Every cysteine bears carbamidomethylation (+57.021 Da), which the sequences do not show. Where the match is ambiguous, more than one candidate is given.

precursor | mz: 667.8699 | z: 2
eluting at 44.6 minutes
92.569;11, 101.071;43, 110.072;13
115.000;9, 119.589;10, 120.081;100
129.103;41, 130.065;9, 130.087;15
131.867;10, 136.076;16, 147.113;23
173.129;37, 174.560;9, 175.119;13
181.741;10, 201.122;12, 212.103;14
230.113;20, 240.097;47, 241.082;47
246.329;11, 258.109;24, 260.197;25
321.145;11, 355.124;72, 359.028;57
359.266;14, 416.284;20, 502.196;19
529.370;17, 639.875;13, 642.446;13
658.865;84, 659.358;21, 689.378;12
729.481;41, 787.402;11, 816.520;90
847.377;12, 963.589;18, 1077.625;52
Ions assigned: y1 at 147.11, y2 at 260.20, y3 at 359.27, y4 at 416.28, y5 at 529.37, y6 at 642.45, y7 at 729.48, y8 at 816.52, y9 at 963.59, y10 at 1077.63, b2 at 258.11, y1-H2O at 129.10, y1-NH3 at 130.09, b2-H2O at 240.10, b2-NH3 at 241.08, b3-NH3 at 355.12, b4-NH3 at 502.20, a1 at 101.07, a2 at 230.11, precursor-H2O 2+ at 658.87, precursor-NH3 2+ at 659.36, internal SL-CO at 173.13, internal SL at 201.12, Imm-F at 120.08
Rank 1: QENFSSLLGVLK (confidence 99%)
Molecular formula: C60H99N15O19
Cleavages seen: 10 of 11
Protein: Protein DOP1B (DOP1B, Q9Y3R5)
Observed mass: 1333.725 Da

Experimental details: Origin (species): Homo sapiens. The sample: run type: fraction series; strain: Hep3B; material: cells; health: hepatocellular carcinoma; method: Q Exactive, data-dependent LC-MS/MS; fraction: fraction 14. The spectra were recorded with HCD fragmentation.